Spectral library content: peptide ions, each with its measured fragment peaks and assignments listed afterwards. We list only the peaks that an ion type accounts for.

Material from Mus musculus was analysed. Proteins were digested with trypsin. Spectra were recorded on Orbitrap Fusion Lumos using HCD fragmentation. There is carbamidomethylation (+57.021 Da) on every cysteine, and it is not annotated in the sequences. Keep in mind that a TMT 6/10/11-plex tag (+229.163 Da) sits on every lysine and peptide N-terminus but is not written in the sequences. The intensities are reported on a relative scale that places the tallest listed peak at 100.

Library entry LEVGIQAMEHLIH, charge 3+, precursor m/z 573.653
<pre>
mz: 110.071, int: 8 [Imm-H]
mz: 156.077, int: 18 [y1+]
mz: 230.170, int: 47 [intact tag]
mz: 269.161, int: 6 [y2+]
mz: 315.259, int: 9 [a1+]
mz: 343.254, int: 24 [b1+]
mz: 364.234, int: 7 [y3-H2O+]
mz: 380.193, int: 9 [int(EHL)]
mz: 398.148, int: 6 [int(MEH)]
mz: 444.303, int: 9 [a2+]
mz: 469.188, int: 6 [int(AMEH)]
mz: 472.296, int: 43 [b2+]
mz: 511.232, int: 6 [int(MEHL)]
mz: 571.367, int: 22 [b3+]
mz: 628.387, int: 100 [b4+]
mz: 713.476, int: 9 [a5+]
mz: 741.467, int: 21 [b5+]
mz: 869.528, int: 9 [b6+]
mz: 1200.655, int: 6 [b9+]
</pre>
Posterior probability: 0.99

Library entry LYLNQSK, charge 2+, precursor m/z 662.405
<pre>
mz: 136.076, int: 8 [Imm-Y]
mz: 230.170, int: 100 [intact tag]
mz: 315.259, int: 19 [a1+]
mz: 343.254, int: 29 [b1+]
mz: 376.275, int: 34 [y1+]
mz: 463.308, int: 12 [y2+]
mz: 478.323, int: 6 [a2+]
mz: 506.317, int: 23 [b2+]
mz: 591.367, int: 7 [y3+]
mz: 591.407, int: 4 [a3+]
mz: 619.401, int: 12 [b3+]
mz: 653.892, int: 6 [prec-NH3++]
mz: 688.383, int: 4 [y4-NH3+]
mz: 705.408, int: 17 [y4+]
mz: 733.443, int: 11 [b4+]
mz: 801.471, int: 4 [y5-NH3+]
mz: 818.493, int: 10 [y5+]
mz: 861.501, int: 7 [b5+]
mz: 948.536, int: 4 [b6+]
mz: 981.556, int: 19 [y6+]
</pre>
Posterior probability: 0.99

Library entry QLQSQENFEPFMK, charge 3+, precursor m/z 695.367
<pre>
mz: 120.081, int: 13 [Imm-F]
mz: 198.087, int: 3 [int(QS-H2O)]
mz: 216.098, int: 11 [int(QS)]
mz: 217.133, int: 23 [int(PF-CO)]
mz: 226.082, int: 6 [int(EN-H2O)]
mz: 230.170, int: 36 [intact tag]
mz: 234.123, int: 5 [int(NF-CO)]
mz: 244.093, int: 3 [int(EN)]
mz: 245.128, int: 10 [int(PF)]
mz: 258.108, int: 3 [int(QE)]
mz: 262.119, int: 4 [int(NF)]
mz: 277.118, int: 4 [int(FE)]
mz: 330.234, int: 8 [a1+]
mz: 358.229, int: 40 [b1+]
mz: 376.223, int: 7 [y4++]
mz: 376.275, int: 46 [y1+]
mz: 391.161, int: 4 [int(ENF)]
mz: 443.317, int: 8 [a2+]
mz: 471.313, int: 44 [b2+]
mz: 507.316, int: 63 [y2+]
mz: 571.376, int: 10 [a3+]
mz: 599.371, int: 64 [b3+]
mz: 654.384, int: 42 [y3+]
mz: 658.407, int: 4 [a4+]
mz: 668.392, int: 9 [b4-H2O+]
mz: 686.403, int: 24 [b4+]
mz: 751.437, int: 100 [y4+]
mz: 786.467, int: 9 [a5+]
mz: 796.451, int: 7 [b5-H2O+]
mz: 814.461, int: 25 [b5+]
mz: 862.469, int: 6 [y5-H2O+]
mz: 880.480, int: 6 [y5+]
mz: 915.509, int: 7 [a6+]
mz: 926.480, int: 3 [b6-NH3+]
mz: 943.504, int: 25 [b6+]
mz: 1029.552, int: 5 [a7+]
mz: 1040.523, int: 5 [b7-NH3+]
mz: 1057.547, int: 27 [b7+]
mz: 1176.621, int: 3 [a8+]
mz: 1204.617, int: 4 [b8+]
mz: 1333.657, int: 3 [b9+]
mz: 1334.664, int: 4 [b9+ 13C]
</pre>
Posterior probability: 0.99